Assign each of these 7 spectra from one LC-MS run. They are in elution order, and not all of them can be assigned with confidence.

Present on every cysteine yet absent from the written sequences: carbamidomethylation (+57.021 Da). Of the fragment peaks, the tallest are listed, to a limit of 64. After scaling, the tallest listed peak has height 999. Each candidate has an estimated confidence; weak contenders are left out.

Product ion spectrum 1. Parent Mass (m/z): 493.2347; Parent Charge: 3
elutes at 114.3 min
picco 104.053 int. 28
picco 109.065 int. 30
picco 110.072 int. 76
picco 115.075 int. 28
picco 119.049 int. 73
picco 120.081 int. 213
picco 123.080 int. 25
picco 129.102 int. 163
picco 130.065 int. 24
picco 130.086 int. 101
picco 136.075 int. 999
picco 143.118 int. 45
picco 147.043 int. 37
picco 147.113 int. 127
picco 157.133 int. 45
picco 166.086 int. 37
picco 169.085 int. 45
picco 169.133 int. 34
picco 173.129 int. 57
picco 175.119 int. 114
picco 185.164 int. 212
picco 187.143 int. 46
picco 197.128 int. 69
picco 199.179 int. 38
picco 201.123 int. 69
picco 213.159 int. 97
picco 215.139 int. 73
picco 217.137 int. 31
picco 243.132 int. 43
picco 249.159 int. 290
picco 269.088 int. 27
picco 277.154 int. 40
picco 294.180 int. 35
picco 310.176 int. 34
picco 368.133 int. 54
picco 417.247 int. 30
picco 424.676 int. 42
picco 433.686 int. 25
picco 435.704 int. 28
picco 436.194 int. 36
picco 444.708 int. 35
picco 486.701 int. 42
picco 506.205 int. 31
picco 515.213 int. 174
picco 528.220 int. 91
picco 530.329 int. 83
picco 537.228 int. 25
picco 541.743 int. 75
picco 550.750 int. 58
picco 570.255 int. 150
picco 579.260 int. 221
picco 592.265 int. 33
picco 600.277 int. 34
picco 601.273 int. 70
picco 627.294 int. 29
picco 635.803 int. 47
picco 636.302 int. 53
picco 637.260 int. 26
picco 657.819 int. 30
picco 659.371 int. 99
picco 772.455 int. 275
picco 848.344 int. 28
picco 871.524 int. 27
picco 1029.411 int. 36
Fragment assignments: 136.075 -> imm. Y; 249.159 -> a(2); 129.102 -> y(1)-H2O; 147.113 -> y(1); 130.086 -> y(1)-NH3; 541.743 -> y(9)-H2O^2; 601.273 -> y(10)^2; 550.750 -> y(9)^2; 277.154 -> b(2); 310.176 -> y(2); 592.265 -> y(10)-H2O^2; 657.819 -> y(11)^2
Best candidate: YITPDQLADLYK with a calcium ion in place of two protons (+37.947 Da) (unlocalised) (uncertain)

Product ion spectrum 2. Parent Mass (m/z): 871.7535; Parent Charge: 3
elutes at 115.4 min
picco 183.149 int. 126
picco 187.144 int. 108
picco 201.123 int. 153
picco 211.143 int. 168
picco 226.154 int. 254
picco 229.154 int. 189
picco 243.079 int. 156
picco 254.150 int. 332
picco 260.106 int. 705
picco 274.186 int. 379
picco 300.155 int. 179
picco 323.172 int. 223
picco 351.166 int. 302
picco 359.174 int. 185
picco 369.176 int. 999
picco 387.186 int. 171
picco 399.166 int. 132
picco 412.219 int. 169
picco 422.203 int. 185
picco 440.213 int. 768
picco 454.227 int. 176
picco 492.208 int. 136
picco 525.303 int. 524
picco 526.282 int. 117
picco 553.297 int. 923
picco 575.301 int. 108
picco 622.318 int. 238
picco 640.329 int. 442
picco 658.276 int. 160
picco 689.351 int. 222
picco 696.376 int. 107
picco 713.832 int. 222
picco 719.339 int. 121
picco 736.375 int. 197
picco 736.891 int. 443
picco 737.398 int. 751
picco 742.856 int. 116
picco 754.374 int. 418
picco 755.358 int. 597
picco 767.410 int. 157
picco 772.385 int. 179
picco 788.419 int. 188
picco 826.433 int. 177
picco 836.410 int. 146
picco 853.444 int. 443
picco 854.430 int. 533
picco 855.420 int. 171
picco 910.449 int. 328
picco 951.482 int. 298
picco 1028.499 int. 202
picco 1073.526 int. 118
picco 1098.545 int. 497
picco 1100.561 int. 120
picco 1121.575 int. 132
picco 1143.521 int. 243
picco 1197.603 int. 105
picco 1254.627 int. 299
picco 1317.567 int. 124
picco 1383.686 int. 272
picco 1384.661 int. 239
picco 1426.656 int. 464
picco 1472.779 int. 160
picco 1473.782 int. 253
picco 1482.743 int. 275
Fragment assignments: 1426.656 -> y(12); 274.186 -> y(2); 910.449 -> b(8); 1143.521 -> y(10); 713.832 -> y(12)^2; 1028.499 -> y(9); 211.143 -> b(2); 767.410 -> y(7); 183.149 -> a(2); 696.376 -> y(6)
Best candidate: LPIAEEEQIYPWDTCAAVHDVR with an M+1 precursor (probable)
Protein match: E3 ubiquitin-protein ligase UBR3 (Ubr3, Q5U430)

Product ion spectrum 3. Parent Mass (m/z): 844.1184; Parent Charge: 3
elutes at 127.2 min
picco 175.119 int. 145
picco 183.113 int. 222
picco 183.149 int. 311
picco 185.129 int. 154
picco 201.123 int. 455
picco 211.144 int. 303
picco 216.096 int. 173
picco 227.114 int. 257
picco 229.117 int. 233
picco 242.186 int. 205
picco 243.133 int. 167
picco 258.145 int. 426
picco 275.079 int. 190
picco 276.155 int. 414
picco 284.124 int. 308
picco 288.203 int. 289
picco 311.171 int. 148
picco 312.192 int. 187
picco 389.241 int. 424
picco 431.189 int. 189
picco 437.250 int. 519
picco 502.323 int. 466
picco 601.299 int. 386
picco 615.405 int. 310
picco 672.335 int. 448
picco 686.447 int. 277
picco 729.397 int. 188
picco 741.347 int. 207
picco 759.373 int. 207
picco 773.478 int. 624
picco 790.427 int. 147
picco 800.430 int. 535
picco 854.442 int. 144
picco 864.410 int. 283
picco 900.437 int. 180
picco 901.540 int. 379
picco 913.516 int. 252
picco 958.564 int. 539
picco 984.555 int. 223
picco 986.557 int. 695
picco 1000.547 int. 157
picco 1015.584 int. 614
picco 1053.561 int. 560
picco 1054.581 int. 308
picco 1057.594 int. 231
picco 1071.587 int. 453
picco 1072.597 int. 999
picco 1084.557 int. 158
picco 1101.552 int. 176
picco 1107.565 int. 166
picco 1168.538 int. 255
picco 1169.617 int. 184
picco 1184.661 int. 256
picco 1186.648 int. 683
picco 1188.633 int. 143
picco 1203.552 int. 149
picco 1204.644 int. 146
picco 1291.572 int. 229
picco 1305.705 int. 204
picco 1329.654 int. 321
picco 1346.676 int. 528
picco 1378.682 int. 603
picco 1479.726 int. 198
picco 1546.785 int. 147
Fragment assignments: 1072.597 -> y(12); 1186.648 -> y(13); 773.478 -> y(7); 1015.584 -> y(11); 1053.561 -> b(11)-H2O; 958.564 -> y(10); 800.430 -> b(8); 1346.676 -> y(14); 502.323 -> y(4); 201.123 -> SI internal; 1071.587 -> b(11); 258.145 -> y(2)-H2O; 389.241 -> y(3); 276.155 -> y(2); 601.299 -> PGEFGL internal; 901.540 -> y(9); 1329.654 -> y(14)-NH3; 615.405 -> y(5); 284.124 -> PGE internal; 1054.581 -> y(12)-H2O; 686.447 -> y(6); 1184.661 -> b(12); 913.516 -> b(9); 984.555 -> b(10); 183.113 -> SI-H2O internal; 242.186 -> LK internal; 275.079 -> CN internal; 1169.617 -> y(13)-NH3; 243.133 -> IE internal; 185.129 -> b(2); 1546.785 -> y(16)
Best candidate: ALKPGEFGLASICNGGGGASALLIEK (secure)
Protein match: Acetyl-CoA acetyltransferase, mitochondrial (Acat1, Q8QZT1)

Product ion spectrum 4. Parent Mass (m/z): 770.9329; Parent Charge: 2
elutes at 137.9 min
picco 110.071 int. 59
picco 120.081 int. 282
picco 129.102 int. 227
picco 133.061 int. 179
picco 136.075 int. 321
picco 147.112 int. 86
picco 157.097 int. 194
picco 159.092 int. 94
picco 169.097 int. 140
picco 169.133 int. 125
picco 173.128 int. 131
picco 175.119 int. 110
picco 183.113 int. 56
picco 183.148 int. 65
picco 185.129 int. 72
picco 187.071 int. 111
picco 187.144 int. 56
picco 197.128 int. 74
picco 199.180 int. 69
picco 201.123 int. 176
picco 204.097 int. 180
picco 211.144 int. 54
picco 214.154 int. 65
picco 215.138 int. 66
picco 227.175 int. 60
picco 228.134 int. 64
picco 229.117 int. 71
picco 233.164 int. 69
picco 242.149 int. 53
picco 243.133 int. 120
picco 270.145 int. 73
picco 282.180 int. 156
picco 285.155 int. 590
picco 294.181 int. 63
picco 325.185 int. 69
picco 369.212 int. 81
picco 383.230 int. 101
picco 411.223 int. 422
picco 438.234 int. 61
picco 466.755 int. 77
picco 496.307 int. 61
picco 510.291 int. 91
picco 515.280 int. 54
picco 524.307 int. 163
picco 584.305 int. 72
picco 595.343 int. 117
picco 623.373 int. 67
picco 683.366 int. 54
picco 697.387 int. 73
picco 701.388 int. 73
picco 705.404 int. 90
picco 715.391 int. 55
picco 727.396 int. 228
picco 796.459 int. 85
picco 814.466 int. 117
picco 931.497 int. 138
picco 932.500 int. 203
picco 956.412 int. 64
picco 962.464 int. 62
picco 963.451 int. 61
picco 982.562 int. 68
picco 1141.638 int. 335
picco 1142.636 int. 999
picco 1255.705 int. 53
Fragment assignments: 411.223 -> PALE internal; 727.396 -> y(7); 204.097 -> y(2); 133.061 -> y(1); 201.123 -> b(2); 524.307 -> PALEI internal; 282.180 -> PAL internal; 173.128 -> a(2); 595.343 -> PALEIA internal; 814.466 -> b(8); 187.071 -> y(2)-NH3; 796.459 -> b(8)-H2O; 369.212 -> b(4)-H2O; 697.387 -> b(7)-H2O; 270.145 -> b(3)-H2O; 584.305 -> b(6)-H2O; 982.562 -> b(10); 183.113 -> b(2)-H2O; 715.391 -> b(7); 515.280 -> b(5)
Best candidate: ISSVQSIVPALEIAN (secure)
Protein match: 60 kDa heat shock protein, mitochondrial (Hspd1, P63038)

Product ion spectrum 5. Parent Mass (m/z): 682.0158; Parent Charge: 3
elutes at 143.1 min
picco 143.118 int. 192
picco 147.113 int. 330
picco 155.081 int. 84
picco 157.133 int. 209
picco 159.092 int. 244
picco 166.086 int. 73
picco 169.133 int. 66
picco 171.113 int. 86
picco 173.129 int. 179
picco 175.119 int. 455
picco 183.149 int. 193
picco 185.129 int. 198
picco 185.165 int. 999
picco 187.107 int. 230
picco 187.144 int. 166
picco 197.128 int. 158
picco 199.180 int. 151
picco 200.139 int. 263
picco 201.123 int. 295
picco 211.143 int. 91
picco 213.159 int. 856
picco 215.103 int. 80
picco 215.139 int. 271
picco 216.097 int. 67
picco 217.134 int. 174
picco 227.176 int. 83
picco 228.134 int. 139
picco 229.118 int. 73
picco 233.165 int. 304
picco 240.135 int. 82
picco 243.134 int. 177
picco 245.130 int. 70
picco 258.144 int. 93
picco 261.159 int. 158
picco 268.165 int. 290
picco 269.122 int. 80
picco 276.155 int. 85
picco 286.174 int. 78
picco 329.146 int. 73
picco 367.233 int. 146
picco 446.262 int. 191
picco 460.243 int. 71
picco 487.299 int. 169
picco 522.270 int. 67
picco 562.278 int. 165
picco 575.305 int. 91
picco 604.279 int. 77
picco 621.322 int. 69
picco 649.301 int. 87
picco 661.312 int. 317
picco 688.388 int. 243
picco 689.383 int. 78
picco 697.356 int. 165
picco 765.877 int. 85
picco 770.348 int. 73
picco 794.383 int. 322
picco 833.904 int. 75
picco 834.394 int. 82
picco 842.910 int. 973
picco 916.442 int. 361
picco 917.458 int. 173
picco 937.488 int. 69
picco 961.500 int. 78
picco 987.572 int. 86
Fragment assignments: no assignments
Best candidate: unidentified

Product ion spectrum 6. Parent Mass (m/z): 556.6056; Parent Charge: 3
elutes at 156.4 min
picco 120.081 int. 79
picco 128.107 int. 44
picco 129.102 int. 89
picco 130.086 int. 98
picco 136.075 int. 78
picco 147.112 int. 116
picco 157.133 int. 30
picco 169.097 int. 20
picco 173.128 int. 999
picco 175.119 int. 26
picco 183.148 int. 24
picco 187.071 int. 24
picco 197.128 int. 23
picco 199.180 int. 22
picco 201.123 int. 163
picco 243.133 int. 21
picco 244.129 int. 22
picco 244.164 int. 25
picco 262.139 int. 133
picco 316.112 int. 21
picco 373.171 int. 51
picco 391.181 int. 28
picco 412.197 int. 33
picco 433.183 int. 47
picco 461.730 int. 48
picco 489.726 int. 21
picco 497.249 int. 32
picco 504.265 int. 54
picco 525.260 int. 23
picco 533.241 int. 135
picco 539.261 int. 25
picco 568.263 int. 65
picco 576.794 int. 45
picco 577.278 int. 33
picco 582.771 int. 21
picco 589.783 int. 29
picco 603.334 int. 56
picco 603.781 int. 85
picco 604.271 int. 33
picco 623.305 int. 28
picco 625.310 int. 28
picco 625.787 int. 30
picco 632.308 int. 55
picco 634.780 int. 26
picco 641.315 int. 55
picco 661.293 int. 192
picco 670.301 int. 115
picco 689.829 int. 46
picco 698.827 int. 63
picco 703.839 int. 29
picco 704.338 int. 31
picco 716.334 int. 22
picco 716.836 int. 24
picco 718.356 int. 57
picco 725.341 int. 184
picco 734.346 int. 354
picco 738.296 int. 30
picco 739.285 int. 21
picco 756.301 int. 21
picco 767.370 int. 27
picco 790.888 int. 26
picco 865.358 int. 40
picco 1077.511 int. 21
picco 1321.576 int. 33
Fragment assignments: 173.128 -> a(2); 734.346 -> y(13)^2; 725.341 -> y(13)-H2O^2; 201.123 -> b(2); 262.139 -> y(2); 147.112 -> y(1); 130.086 -> y(1)-NH3; 129.102 -> y(1)-H2O; 698.827 -> y(12)^2; 603.334 -> y(5); 641.315 -> y(11)^2; 632.308 -> y(11)-H2O^2; 504.265 -> y(4); 373.171 -> y(3)-H2O; 689.829 -> y(12)-H2O^2; 576.794 -> y(10)^2; 738.296 -> y(6)-H2O; 391.181 -> y(3); 790.888 -> y(14)^2; 244.164 -> a(3); 187.071 -> AD internal; 244.129 -> y(2)-H2O; 739.285 -> y(6)-NH3; 243.133 -> EL internal; 756.301 -> y(6); 316.112 -> ADE internal
Best candidate: SLADELALVDVLEDK with a calcium ion in place of two protons (+37.947 Da); the site is not settled (probable)
Protein match: L-lactate dehydrogenase B chain (Ldhb, P16125)

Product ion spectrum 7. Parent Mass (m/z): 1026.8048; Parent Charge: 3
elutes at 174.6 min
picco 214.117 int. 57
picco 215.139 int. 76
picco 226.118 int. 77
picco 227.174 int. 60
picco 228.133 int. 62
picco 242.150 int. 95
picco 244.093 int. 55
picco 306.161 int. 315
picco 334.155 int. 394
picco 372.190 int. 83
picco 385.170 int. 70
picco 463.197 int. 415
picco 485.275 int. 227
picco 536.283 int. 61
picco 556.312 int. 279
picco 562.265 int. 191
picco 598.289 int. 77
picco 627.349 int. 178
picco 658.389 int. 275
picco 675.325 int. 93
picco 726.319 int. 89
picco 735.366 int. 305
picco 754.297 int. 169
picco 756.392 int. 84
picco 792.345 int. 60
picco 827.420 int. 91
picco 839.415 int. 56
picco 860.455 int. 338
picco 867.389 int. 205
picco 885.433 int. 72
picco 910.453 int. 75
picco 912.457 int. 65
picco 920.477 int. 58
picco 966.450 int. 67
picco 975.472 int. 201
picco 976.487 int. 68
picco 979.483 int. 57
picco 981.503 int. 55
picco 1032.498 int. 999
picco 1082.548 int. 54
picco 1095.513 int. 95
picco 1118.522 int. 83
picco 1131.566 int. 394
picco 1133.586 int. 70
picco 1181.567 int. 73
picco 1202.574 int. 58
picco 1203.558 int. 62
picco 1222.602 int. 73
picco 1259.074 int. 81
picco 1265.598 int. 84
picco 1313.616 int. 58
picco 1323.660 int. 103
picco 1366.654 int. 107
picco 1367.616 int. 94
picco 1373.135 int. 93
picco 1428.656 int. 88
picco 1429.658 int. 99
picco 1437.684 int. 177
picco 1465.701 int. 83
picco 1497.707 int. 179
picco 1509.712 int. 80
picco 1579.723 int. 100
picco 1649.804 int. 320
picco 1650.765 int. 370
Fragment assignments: 1032.498 -> y(9); 463.197 -> b(3); 334.155 -> b(2); 1131.566 -> y(10); 1650.765 -> y(15); 860.455 -> y(7); 306.161 -> a(2); 658.389 -> y(5); 975.472 -> y(8); 562.265 -> b(4); 1429.658 -> b(12) M+1; 242.150 -> LQ internal; 1373.135 -> y(25)^2; 1428.656 -> b(12); 756.392 -> y(6)-NH3; 1259.074 -> y(23)^2; 1313.616 -> b(11)
Best candidate: FWEVISDEHGIDPSGN[Deamidated]YVGDSDLQLER (uncertain)

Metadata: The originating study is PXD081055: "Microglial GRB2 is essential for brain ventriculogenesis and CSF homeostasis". Source organism: Mus musculus. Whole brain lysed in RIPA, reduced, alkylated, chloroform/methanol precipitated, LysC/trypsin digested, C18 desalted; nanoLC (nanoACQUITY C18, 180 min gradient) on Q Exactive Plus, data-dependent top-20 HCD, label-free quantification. Enzyme used for proteolysis: trypsin. The spectra come from Q Exactive Plus, and fragmentation was by HCD.